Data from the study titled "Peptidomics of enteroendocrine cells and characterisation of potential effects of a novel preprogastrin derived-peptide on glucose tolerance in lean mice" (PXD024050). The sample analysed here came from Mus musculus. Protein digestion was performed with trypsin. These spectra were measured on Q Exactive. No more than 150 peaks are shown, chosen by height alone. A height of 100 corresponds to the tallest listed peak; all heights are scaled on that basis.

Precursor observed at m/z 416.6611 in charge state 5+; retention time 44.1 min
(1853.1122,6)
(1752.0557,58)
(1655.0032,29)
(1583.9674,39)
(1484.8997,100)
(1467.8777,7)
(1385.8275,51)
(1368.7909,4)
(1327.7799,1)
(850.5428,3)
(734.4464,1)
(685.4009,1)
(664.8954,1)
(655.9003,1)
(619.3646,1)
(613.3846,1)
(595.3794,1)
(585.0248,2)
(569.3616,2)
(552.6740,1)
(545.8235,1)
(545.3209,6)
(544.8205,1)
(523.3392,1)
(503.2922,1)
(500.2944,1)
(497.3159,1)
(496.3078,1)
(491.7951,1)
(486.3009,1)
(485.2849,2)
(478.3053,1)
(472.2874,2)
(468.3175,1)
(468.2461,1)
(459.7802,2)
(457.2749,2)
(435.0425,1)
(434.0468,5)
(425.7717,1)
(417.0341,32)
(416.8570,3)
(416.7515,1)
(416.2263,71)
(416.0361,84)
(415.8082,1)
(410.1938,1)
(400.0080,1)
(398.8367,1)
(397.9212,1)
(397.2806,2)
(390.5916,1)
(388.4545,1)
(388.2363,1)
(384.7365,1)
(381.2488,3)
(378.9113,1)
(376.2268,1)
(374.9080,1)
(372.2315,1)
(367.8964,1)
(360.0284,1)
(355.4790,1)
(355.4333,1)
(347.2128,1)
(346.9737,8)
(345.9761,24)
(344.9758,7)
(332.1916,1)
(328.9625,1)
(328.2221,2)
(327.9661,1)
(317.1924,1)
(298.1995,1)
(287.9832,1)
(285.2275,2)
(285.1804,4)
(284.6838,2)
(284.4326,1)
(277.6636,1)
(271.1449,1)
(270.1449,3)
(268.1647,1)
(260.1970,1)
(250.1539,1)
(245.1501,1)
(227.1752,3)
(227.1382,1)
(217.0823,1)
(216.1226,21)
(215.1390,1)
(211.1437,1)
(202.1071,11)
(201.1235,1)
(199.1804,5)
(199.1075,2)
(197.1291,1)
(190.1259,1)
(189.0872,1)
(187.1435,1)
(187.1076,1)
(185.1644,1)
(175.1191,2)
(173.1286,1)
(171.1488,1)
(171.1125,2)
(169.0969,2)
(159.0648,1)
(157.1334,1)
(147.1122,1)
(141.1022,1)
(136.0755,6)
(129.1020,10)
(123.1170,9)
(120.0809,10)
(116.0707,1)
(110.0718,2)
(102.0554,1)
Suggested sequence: LITPAVVSERLKIRGSLAR
Certainty: 90%
Could also be: none
Modifications: none | Formula: C92H167N29O25 | Calculated monoisotopic mass: 2078.2688 Da | Explained intensity: 47% | Cleavages seen: 9 of 18 | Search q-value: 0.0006 | From protein: Small ribosomal subunit protein eS25 (Rps25, P62852) | Measured neutral mass: 2078.269 Da
Assigned peaks: 102.06: imm(E), 141.10: int PA-CO, 169.10: int PA, 171.11: int AV, 173.13: int SL-CO, 175.12: y(1), 187.11: int VS, 187.14: int IT-CO, 189.09: int SE-CO, 197.13: int IT-H2O, 199.11: int TP, 199.18: a(2), 201.12: int SL, 215.14: int IT, 217.08: int SE, 227.18: b(2), 268.16: int PAV, 270.14: int TPA, 328.22: b(3), 390.59: y(10)+++, 468.32: a(5), 478.31: b(5)-H2O, 485.28: y(5)-H2O, 496.31: b(5), 497.32: b(5) isotope, 503.29: y(5), 595.38: b(6), 734.45: y(13)-NH3++, 1385.83: y(12), 1467.88: y(13)-NH3, 1484.90: y(13), 1583.97: y(14), 1655.00: y(15), 1752.06: y(16), 1853.11: y(17)